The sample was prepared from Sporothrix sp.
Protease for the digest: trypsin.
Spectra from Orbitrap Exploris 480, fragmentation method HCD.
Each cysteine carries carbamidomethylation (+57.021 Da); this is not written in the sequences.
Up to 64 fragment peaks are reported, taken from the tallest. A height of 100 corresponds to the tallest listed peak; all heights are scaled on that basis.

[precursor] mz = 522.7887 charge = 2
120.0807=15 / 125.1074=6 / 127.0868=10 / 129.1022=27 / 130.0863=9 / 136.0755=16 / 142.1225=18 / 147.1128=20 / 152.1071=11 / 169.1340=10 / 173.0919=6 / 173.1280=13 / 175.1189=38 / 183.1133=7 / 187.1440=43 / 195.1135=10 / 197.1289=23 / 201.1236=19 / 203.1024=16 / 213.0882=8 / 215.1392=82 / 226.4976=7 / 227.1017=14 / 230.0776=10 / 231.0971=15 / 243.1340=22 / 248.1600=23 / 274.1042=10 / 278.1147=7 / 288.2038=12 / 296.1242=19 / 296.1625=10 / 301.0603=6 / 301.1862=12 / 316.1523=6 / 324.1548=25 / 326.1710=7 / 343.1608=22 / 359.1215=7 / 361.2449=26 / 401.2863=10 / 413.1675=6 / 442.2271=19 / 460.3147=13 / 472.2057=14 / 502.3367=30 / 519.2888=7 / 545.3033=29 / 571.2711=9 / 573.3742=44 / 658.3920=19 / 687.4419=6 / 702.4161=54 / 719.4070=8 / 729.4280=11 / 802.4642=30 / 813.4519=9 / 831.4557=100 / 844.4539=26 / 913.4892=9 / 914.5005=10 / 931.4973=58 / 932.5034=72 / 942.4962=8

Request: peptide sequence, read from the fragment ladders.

Precursor record: m/z 522.7887 | charge 2+ | neutral mass 1043.563 Da.

For the y series, read from the C-terminus and start from water plus a proton (19.018):
y1 175.1189: +156.1011 = R
y? 545.3033: +370.1844 = an unassigned stretch
y? 658.3920: +113.0887 = L/I
y? 729.4280: +71.0360 = A
y? 844.4539: +115.0259 = D
y? 931.4973: +87.0434 = S
The whole peptide (MH+) lies 113.07 above the last y ion, matching L/I

The b ions, taken from the N-terminus, build up from a proton (1.007):
b2 201.1236: +200.1163 = a mass that would fit L/I + S, or T + V
b3 316.1523: +115.0287 = D

The steps fix LSDAL<gap 370.1844>R, where a mass stands for residues that they leave open. L stands for leucine or isoleucine, which have the same mass.

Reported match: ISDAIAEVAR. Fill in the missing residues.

The gap of 370.1844 is AEVA, calculated 370.185.
The whole peptide comes to 1043.561 Da, against 1043.563 measured.

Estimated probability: 99%
Fragment annotation: [(173.1280, "a2+"), (175.1189, "y1+"), (183.1133, "b2-H2O+"), (201.1236, "b2+"), (316.1523, "b3+"), (545.3033, "y5+"), (658.3920, "y6+"), (729.4280, "y7+"), (844.4539, "y8+"), (913.4892, "y9-H2O+"), (931.4973, "y9+")]